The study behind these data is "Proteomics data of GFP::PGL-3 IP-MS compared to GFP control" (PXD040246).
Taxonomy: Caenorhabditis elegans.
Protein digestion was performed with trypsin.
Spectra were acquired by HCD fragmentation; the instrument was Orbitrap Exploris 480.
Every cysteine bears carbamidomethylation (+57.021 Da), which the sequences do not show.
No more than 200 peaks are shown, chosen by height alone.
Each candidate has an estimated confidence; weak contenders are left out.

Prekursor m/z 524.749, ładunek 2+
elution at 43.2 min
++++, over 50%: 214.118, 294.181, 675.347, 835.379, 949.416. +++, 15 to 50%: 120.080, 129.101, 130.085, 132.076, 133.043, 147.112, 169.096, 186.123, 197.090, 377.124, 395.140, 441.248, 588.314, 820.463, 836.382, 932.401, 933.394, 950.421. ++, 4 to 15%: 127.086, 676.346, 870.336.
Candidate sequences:
* VNCSFFFK [99%]
Modifications: only the fixed ones | Monoisotopic mass: 1047.4848 Da | Matched intensity: 82% | Cleavages seen: 7 of 7 | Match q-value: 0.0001 | Source protein: Splicing factor U2AF 35 kDa subunit (uaf-2, Q9U2U0) | Species: Caenorhabditis elegans | Residues whose order the peaks leave open: none
Peak assignments:
y1 147.112
y2 294.181
y3 441.248
y4 588.314
y5 675.347
y6 835.379
y7 949.416
b2 214.118
y1-H2O 129.101
y1-NH3 130.085
y7-NH3 932.401
b2-NH3 197.090
a2 186.123
imm. F 120.080
imm. C(cam) 133.043
y5 M+1 676.346
y6 M+1 836.382
y7 M+1 950.421